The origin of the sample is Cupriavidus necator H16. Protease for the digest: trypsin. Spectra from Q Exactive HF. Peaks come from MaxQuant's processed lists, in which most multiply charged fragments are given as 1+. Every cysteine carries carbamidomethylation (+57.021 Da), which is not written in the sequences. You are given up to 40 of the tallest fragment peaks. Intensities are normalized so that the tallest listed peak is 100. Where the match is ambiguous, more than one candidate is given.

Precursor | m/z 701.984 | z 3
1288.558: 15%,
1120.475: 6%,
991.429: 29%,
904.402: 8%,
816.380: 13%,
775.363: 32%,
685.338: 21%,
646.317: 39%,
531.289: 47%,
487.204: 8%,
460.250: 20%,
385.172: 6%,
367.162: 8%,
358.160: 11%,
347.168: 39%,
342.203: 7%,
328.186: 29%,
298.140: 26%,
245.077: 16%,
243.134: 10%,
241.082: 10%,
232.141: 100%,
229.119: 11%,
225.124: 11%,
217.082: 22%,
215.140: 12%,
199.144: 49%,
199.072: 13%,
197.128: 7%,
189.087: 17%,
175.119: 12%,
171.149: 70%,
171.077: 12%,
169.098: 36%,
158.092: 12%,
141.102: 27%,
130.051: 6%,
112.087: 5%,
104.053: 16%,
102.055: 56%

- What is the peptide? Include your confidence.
  1. VVELEDMPAESEEDAIDGR, probability 0.99

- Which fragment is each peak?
  175.12 y1+ | 232.14 y2+ | 347.17 y3+ | 460.25 y4+ | 531.29 y5+ | 646.32 y6+ | 775.36 y7+ | 904.40 y8+ | 991.43 y9+ | 1120.48 y10+ | 1288.56 y12+ | 199.14 b2+ | 328.19 b3+ | 685.34 b6+ | 816.38 b7+ | 158.09 y1-NH3+ | 171.15 a2+ | 141.10 PA-CO internal | 169.10 PA internal | 189.09 ES-CO internal | 199.07 ES-H2O internal | 215.14 EL-CO internal | 217.08 ES internal | 225.12 EL-H2O internal | 229.12 VE internal | 243.13 EL internal | 245.08 ED internal | 298.14 PAE internal | 342.20 VEL internal | 358.16 LED internal | 385.17 PAES internal | 487.20 ELED internal | 102.06 Imm-E | 104.05 Imm-M | 112.09 Imm-R-NH3

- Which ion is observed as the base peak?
  m/z 232.141 is identified as y2+, representing the last 2 residues (GR), charge 1+.